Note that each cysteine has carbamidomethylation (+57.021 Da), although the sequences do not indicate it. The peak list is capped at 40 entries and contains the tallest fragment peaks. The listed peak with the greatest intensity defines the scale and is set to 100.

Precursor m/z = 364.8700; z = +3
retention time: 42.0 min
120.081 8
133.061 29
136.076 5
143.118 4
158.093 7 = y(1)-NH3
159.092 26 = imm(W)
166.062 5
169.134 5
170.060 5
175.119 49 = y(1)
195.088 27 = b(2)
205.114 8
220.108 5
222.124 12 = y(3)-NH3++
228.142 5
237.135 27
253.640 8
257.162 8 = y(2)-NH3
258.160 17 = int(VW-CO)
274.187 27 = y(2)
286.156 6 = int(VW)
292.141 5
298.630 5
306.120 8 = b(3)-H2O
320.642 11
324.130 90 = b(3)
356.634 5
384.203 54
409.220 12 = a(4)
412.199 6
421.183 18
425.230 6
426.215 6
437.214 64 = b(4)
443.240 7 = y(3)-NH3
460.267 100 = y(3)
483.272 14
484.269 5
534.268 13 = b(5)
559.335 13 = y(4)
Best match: GHEIPVWVR
Reliability: secure, 99%
Alternatives: n/a
Molecular formula: C51H77N15O12 | Share of listed intensity explained: 66% | Backbone bonds with an ion: 7 of 8

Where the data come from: Taxon: Moorella thermoacetica ATCC 39073. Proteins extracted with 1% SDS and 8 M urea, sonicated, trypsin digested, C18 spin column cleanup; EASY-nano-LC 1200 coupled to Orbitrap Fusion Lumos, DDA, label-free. Sample details: strain: ATCC 39073. The proteins underwent trypsin digestion. Data were collected with HCD fragmentation on Orbitrap Fusion Lumos.